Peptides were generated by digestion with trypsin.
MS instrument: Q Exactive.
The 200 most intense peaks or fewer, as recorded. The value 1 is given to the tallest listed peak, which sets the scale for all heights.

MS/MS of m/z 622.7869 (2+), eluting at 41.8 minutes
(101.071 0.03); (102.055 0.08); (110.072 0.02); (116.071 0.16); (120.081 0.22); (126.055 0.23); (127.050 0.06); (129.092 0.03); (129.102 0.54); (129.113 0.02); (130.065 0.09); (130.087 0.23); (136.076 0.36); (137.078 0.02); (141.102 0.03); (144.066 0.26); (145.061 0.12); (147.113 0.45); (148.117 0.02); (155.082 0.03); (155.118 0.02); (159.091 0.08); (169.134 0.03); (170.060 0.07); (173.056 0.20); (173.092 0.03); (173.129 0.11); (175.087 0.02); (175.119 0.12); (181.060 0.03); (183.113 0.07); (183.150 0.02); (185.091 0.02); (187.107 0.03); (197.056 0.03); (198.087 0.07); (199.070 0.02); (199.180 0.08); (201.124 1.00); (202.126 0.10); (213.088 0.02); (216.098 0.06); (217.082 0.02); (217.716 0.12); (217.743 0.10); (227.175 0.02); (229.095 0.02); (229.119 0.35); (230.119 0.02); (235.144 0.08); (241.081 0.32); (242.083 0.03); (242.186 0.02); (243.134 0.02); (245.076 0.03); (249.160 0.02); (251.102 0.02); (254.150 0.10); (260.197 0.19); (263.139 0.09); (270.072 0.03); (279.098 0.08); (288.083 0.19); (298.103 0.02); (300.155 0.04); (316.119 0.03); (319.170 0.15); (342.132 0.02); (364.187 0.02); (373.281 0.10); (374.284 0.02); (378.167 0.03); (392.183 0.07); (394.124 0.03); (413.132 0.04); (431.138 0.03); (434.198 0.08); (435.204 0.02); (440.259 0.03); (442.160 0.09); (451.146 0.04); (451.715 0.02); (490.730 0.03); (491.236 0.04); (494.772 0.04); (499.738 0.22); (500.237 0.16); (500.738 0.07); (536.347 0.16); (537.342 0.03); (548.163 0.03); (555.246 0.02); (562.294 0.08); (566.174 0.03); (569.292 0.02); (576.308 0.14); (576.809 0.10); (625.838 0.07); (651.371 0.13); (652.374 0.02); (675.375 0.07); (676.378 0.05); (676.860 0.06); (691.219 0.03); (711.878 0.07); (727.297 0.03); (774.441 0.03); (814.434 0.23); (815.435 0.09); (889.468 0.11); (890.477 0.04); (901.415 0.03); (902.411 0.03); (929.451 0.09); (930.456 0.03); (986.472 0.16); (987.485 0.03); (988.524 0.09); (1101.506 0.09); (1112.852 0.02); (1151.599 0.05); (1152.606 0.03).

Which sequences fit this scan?
[+42.0106]-TDGDYDYLIK - high, 99%

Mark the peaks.
  147.113 y1
  260.197 y2
  373.281 y3
  536.347 y4
  651.371 y5
  814.434 y6
  929.451 y7
  986.472 y8
  1101.506 y9
  144.066 b1
  316.119 b3
  431.138 b4
  129.102 y1-H2O
  130.087 y1-NH3
  242.186 y2-H2O
  241.081 b2-H2O
  298.103 b3-H2O
  413.132 b4-H2O
  691.219 b6-H2O
  116.071 a1
  288.083 int(DGD)
  392.183 int(DYL)
  394.124 int(DYD)
  442.160 int(YDY)
  451.146 int(DGDY)
  555.246 int(YDYL)
  136.076 Y immonium
  137.078 Y immonium M+1
  148.117 y1 M+1
  242.083 b2-H2O M+1
  374.284 y3 M+1
  652.374 y5 M+1
  815.435 y6 M+1
  930.456 y7 M+1

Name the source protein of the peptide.
Ras-related protein Rab-27B (RAB27B, O00194), residues 2 to 11.

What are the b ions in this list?
b1, b3 and b4.